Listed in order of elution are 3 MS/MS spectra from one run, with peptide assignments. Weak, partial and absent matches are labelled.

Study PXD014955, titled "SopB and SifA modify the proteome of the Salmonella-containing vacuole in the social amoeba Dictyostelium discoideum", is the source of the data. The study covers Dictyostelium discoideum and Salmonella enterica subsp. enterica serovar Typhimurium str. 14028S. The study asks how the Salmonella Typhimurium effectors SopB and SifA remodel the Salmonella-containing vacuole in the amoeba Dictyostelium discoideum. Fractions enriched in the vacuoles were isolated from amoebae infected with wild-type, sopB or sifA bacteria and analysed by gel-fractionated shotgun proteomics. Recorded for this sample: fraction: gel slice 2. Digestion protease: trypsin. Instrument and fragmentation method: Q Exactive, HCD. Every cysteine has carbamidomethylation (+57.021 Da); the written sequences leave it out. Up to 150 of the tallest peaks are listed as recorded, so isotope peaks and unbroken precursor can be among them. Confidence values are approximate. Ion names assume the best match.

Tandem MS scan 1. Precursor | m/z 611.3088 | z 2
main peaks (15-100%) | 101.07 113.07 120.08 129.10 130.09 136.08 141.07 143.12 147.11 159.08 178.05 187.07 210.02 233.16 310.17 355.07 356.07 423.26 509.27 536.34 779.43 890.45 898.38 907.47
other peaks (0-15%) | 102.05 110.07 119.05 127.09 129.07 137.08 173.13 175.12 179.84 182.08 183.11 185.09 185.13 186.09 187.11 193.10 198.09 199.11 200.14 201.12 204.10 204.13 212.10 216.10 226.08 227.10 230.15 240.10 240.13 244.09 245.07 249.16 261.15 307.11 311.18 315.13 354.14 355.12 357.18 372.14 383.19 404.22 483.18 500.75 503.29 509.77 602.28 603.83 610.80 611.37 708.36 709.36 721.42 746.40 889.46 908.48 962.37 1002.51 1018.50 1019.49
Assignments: y1 147.11, y2 310.17, y3 423.26, y4 536.34, y6 779.43, b2 187.07, b3 315.13, y1-H2O 129.10, y1-NH3 130.09, y7-NH3 890.45, y8-H2O++ 509.27, a2 159.08, NE-CO internal 216.10, NE-H2O internal 226.08, NE internal 244.09, NEL internal 357.18, imm Q 101.07, imm E 102.05, imm Y 136.08, imm Y isotope 137.08, y2 isotope 311.18, y8-H2O++ isotope 509.77
Best match: DAQQNELLYK
Confidence: high
Next best: -

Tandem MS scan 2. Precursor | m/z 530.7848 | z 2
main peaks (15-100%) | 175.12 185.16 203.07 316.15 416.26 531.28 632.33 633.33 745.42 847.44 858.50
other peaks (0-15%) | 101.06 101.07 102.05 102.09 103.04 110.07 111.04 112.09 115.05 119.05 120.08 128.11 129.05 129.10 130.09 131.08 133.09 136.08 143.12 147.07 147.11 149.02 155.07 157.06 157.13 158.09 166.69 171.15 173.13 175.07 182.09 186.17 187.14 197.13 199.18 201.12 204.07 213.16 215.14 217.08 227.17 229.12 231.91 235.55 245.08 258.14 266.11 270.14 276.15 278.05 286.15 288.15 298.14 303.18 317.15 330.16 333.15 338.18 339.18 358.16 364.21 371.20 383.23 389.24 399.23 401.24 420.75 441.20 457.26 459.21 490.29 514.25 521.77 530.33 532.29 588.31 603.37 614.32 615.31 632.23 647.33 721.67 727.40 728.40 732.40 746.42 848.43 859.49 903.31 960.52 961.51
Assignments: y1 175.12, y2 303.18, y3 416.26, y5 632.33, y6 745.42, y7 858.50, b2 203.07, b3 316.15, y1-NH3 158.09, y2-NH3 286.15, y3-NH3 399.23, y5-H2O 614.32, y5-NH3 615.31, y6-H2O 727.40, y6-NH3 728.40, y6-H2O++ 364.21, y7-H2O++ 420.75, b3-H2O 298.14, a2 175.07, a3 288.15, LT-CO internal 187.14, LT-H2O internal 197.13, LL-CO internal 199.18, DL-CO internal 201.12, LT internal 215.14, TD internal 217.08, LL internal 227.17, DL internal 229.12, LTD internal 330.16, imm Q 101.07, imm R-NH3 112.09, b2 isotope 204.07, b3 isotope 317.15, y5 isotope 633.33, y6 isotope 746.42
Best match: SDLLTDLQR
Confidence: fairly high
Next best: -

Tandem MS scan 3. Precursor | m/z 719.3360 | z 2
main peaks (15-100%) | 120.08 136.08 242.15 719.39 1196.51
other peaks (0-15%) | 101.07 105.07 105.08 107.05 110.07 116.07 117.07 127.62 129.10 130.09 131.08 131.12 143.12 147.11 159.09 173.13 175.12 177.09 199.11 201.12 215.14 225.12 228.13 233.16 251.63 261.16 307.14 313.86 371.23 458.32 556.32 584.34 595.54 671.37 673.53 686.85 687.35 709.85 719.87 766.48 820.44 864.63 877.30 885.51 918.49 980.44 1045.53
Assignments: no assignments
Best match: unidentified